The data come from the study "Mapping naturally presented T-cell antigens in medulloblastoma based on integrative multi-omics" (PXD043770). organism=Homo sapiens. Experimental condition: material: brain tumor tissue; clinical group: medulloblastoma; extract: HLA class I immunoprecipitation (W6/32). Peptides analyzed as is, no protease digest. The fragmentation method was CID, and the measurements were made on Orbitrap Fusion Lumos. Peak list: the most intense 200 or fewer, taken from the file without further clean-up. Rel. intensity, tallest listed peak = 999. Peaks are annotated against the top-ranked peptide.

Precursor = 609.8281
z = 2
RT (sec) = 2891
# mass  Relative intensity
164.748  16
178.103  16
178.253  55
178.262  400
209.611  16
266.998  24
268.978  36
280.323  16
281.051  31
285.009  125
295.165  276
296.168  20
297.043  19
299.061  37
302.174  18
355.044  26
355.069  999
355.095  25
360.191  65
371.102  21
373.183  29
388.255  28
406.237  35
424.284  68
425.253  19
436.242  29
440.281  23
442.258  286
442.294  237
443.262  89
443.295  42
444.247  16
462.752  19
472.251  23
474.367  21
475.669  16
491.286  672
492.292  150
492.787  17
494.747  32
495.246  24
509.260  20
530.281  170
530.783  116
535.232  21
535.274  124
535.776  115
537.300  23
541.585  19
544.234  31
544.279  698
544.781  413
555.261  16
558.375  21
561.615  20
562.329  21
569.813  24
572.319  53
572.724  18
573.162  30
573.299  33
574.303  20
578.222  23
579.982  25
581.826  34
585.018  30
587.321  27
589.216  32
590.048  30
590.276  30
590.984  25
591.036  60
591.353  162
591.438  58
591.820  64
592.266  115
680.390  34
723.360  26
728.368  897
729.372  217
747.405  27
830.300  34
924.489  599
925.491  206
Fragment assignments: y(2) = 295.165, y(4) = 491.286, y(5) = 562.329, y(8) = 747.405, b(3) = 373.183, b(4) = 472.251, b(8) = 728.368, b(10) = 924.489, b(10)^2+ = 462.752, b(11)^2+ = 544.279, b(11)-H2O^2+ = 535.274, int PVY = 360.191, y(2) isotope = 296.168, y(4) isotope = 492.292, b(11)-H2O^2+ isotope = 535.776, b(11)^2+ isotope = 544.781, b(8) isotope = 729.372, b(10) isotope = 925.491
Top hit: SERVGAGAPVYL - 0.99
Modified residues: none; Elemental formula: C54H87N15O17; Monoisotopic mass: 1217.6404 Da; Precursor mass error: +1.0 ppm; Matched intensity: 51%; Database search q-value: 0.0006; Precursor neutral mass: 1217.642 Da; Stretches of unproven order: S1-R3, G5-G7, P9-V10